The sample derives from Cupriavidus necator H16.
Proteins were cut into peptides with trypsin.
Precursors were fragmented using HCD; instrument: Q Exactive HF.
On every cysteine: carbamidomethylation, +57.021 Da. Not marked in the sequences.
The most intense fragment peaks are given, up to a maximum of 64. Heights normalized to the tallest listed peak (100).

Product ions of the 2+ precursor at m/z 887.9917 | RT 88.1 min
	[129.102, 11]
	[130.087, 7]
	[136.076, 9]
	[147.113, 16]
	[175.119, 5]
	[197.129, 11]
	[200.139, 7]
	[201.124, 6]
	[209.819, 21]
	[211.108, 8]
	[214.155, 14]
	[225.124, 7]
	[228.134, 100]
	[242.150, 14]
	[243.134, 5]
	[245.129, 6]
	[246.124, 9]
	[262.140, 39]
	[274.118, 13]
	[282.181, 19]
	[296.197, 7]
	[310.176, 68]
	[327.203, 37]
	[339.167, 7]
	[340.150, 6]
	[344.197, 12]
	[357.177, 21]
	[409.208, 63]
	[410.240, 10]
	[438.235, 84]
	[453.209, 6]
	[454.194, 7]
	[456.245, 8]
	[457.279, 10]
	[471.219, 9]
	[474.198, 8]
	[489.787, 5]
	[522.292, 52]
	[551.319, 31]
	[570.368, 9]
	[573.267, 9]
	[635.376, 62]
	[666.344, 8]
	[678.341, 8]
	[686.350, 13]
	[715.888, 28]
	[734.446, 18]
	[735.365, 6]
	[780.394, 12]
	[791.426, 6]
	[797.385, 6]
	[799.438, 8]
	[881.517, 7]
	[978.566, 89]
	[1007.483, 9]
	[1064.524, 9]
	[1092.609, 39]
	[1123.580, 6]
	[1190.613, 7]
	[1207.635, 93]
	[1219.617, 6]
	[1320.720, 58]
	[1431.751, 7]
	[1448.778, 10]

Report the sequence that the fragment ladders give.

The precursor at m/z 887.9917, charge 2+, has a neutral mass of 1773.969 Da.

For the y series, read from the C-terminus and start from water plus a proton (19.018):
y1 147.113: +128.095 = K
y2 262.140: +115.027 = D
y3 409.208: +147.068 = F
y4 522.292: +113.084 = L/I
y5 635.376: +113.084 = L/I
y6 734.446: +99.070 = V
y7 881.517: +147.071 = F
y8 978.566: +97.049 = P
y9 1092.609: +114.043 = N
y10 1207.635: +115.026 = D
y11 1320.720: +113.085 = L/I
y12 1448.778: +128.058 = Q
Step from the last y ion to MH+: 326.20 = an open gap

b series (read from the N-terminus; start 1.007, a proton):
b2 228.134: +227.127 = maybe A + R, or L/I + N, or Q + V; order not shown
b3 327.203: +99.069 = V

That gives {227.127}VQLDNPFVLLFDK; these steps do not settle the rest. Mass does not tell L from I, so L stands for either.

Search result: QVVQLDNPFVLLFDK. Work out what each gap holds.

227.127: QV, 227.127 by calculation
The whole peptide comes to 1773.967 Da, against 1773.969 measured.

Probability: 99%
Fragment assignments: 228.134 b2 | 1207.635 y10 | 978.566 y8 | 438.235 b4-NH3 | 310.176 b3-NH3 | 409.208 y3 | 635.376 y5 | 1320.720 y11 | 522.292 y4 | 262.140 y2 | 1092.609 y9 | 327.203 b3 | 551.319 b5-NH3 | 715.888 y12-H2O++ | 357.177 internal QLD | 734.446 y6 | 147.113 y1 | 242.150 internal QL | 214.155 internal QL-CO | 780.394 b7-NH3 | 344.197 internal PFV | 129.102 y1-H2O | 1448.778 y12 | 457.279 internal PFVL | 570.368 internal PFVLL | 471.219 internal QLDN | 474.198 internal DNPF | 666.344 b6-NH3 | 456.245 internal VQLD | 211.108 b2-NH3 | 200.139 a2 | 881.517 y7 | 1431.751 y12-NH3 | 130.087 y1-NH3 | 1190.613 y10-NH3 | 245.129 internal PF | 1123.580 b10-NH3 | 489.787 y8++